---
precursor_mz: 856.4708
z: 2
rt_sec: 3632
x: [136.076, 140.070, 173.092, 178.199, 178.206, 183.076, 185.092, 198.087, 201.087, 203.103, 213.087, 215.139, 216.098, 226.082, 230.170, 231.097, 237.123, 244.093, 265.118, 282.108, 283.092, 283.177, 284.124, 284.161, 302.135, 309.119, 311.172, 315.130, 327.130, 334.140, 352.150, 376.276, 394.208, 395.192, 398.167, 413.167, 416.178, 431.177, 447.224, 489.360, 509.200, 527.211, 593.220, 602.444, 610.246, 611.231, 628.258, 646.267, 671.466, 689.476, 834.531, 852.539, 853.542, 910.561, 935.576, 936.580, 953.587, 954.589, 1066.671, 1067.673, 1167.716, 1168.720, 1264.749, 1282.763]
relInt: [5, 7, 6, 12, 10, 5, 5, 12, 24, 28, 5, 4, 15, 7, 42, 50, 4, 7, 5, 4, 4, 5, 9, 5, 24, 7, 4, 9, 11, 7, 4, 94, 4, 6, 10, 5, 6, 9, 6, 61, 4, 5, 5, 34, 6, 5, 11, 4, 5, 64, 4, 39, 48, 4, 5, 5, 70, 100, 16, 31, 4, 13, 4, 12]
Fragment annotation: y1 +K(tmt) 376.276, y2 +L 489.360, y3 +L 602.444, y4 +S 689.476, y5 +Y 852.539, y6 +T 953.587, y7 +I 1066.671, y8 +T 1167.716, b2 +TE 231.097, b3 +A 302.135, b4 +E 431.177, b6 +NT 646.267, y4-H2O 671.466, y5-H2O 834.531, y6-H2O 935.576, b2-H2O 213.087, b3-H2O 284.124, b4-H2O 413.167, b5-H2O 527.211, b6-H2O 628.258, a2 203.103, int. EA-CO 173.092, int. EA-H2O 183.076, int. NT-H2O 198.087, int. EA 201.087, int. TI 215.139, int. NT 216.098, int. EN-H2O 226.082, int. TY-CO 237.123, int. EN 244.093, int. TY 265.118, int. AEN 315.130, int. TYS-H2O 334.140, int. TYS 352.150, int. AENT 416.178, immonium Y 136.076, whole tag 230.170, y6-H2O iso1 936.580
Call: TEAENTITYSLLK(tmt), 0.99
Modified residues: a TMT 6/10/11-plex tag on K13
Bonds covered: 11 of 12
Neutral mass: 1710.927 Da

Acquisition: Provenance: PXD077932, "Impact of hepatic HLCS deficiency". Species: Mus musculus. The sample: run type: fraction series; material: liver; genotype: Hlcs floxed; time: 24 h fasted; tmt mix: eGFP-injected control and iCre-injected Hlcs liver knockout; fraction: 14. Proteolytic enzyme: trypsin. MS2 spectra: HCD, acquired on Orbitrap Fusion Lumos.